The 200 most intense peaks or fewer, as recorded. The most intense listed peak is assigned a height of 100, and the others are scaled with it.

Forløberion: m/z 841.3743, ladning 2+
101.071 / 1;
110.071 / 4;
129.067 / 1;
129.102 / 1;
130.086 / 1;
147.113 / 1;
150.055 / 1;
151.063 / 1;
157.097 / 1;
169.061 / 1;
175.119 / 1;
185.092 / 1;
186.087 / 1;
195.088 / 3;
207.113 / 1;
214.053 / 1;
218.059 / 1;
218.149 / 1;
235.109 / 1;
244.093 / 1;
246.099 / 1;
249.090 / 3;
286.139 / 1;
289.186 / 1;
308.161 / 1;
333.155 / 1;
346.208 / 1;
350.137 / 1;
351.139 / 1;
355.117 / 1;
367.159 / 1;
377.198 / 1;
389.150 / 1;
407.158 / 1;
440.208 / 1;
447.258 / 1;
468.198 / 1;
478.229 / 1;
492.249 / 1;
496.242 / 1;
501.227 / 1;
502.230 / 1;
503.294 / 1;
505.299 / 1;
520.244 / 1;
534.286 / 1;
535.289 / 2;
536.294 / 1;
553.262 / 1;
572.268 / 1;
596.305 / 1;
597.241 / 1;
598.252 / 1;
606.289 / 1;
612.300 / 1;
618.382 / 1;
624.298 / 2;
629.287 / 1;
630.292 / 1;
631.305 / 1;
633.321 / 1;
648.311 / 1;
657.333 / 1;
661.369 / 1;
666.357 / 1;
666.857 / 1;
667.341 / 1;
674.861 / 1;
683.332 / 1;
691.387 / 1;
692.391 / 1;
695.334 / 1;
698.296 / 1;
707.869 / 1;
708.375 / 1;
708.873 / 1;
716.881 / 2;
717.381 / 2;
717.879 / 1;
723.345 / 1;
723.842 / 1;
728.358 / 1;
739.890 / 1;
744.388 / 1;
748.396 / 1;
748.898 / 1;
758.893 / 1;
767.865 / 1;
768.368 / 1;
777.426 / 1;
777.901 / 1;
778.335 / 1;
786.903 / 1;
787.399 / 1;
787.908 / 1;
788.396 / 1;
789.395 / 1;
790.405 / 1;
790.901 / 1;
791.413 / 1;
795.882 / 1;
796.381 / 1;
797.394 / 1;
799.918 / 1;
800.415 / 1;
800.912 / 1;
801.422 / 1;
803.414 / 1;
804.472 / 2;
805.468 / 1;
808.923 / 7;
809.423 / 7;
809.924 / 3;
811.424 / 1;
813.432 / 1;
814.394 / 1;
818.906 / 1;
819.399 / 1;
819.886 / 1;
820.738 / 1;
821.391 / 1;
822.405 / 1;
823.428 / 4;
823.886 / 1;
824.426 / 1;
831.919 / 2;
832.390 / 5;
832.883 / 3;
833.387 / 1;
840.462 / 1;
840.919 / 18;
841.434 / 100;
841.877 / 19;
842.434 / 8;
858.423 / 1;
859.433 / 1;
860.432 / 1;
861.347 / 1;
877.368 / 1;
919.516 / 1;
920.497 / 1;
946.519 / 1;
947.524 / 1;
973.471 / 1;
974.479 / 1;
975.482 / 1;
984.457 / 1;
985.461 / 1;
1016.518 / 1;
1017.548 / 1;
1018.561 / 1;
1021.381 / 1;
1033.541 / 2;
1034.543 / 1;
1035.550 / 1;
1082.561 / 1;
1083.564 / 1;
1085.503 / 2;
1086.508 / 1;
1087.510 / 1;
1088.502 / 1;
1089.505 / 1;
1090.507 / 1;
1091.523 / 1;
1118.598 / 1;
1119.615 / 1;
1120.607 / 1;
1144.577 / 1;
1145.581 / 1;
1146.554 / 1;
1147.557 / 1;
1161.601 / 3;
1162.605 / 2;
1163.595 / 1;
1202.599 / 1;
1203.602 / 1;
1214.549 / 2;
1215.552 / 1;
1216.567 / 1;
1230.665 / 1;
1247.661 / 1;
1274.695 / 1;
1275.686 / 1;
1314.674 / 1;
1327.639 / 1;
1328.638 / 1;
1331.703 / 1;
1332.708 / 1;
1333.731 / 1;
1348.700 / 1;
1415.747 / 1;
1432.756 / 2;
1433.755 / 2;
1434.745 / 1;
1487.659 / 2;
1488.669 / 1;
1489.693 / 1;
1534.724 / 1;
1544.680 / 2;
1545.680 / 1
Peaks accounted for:
175.119 y1
503.294 y5
661.369 y7
821.391 y8
984.457 y9
1085.503 y10
1214.549 y11
1327.639 y12
1487.659 y13
1544.680 y14
195.088 b2
355.117 b3
468.198 b4
597.241 b5
698.296 b6
861.347 b7
1021.381 b8
440.208 a4
110.071 imm H
985.461 y9 13C
1086.508 y10 13C
1087.510 y10 13C2
1215.552 y11 13C
1328.638 y12 13C
1488.669 y13 13C
1545.680 y14 13C
Best hit: HGC(+57.02)LETYC(+57.02)SATGVAR
Conf.: 99%
Modified residues: carbamidomethylation on C3 and carbamidomethylation on C8; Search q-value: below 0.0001; Precursor neutral mass: 1680.734 Da; Order not shown by the fragments: S9-A10, T11-A14
Apparently also in the isolation window: TM(+15.99)TGIQNDLRPGYAK/2 at m/z 840.91, with y1 147.113, y2 218.149, b2 249.090, b3 350.137, b4 407.158, b5 520.244, y5 535.289, y6 691.387, y7 804.472, b8 877.368, y9 1033.541, b10 1146.554, y10 1161.601, y12 1331.703, y13 1432.756, b14 1534.724

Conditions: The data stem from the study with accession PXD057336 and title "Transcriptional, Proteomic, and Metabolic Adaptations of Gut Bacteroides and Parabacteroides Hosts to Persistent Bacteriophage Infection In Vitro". The protein sample was treated with trypsin for digestion. Fragmentation was carried out by HCD, with Orbitrap Exploris 480 as the instrument.